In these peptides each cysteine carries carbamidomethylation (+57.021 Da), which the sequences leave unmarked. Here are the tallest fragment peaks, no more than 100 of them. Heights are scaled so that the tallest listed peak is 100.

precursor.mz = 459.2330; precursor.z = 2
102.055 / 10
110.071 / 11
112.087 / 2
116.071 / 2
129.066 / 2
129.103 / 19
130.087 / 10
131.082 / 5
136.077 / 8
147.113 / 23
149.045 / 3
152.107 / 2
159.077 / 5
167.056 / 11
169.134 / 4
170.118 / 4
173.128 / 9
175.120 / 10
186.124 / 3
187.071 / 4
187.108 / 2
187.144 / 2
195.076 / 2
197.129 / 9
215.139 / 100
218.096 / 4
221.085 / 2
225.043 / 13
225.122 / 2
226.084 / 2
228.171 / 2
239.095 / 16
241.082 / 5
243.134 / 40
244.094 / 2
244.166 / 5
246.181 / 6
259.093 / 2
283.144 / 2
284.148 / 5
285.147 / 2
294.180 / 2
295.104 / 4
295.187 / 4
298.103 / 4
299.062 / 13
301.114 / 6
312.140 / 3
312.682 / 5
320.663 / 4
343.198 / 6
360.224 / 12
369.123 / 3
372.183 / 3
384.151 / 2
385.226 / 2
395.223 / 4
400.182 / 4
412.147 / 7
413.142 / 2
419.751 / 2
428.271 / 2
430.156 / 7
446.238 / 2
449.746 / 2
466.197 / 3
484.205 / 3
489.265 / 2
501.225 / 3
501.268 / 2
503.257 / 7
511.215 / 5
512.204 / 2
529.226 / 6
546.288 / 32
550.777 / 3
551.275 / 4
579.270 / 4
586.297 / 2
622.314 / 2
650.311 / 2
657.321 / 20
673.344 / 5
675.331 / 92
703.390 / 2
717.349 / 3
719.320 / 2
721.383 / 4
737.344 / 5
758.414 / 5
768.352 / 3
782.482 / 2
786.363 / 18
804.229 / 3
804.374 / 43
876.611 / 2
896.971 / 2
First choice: LEEGENVK
Conf.: confident
Also possible: none in contention
Mods: none
Chemical formula: C38H64N10O16
Theoretical neutral mass: 916.4502 Da
Bond coverage: 7 of 7
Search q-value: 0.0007
Taxon: Burkholderia thailandensis
Measured neutral mass: 916.451 Da
Fragment assignments:
147.113 y1
246.181 y2
360.224 y3
489.265 y4
546.288 y5
675.331 y6
804.374 y7
243.134 b2
129.103 y1-H2O
130.087 y1-NH3
228.171 y2-H2O
343.198 y3-NH3
657.321 y6-H2O
786.363 y7-H2O
225.122 b2-H2O
215.139 a2
159.077 internal EG-CO
187.071 internal EG
226.084 internal EN-H2O
241.082 internal EE-H2O
244.094 internal EN
259.093 internal EE
301.114 internal GEN
400.182 internal GENV
430.156 internal EGEN
102.055 Imm-E

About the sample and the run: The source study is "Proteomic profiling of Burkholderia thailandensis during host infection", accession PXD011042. The study's record names Homo sapiens and Burkholderia thailandensis. Sample conditions: extract: total lysate (input); fraction: gel band 9. Peptides were produced with trypsin as the protease. The instrument was Q Exactive.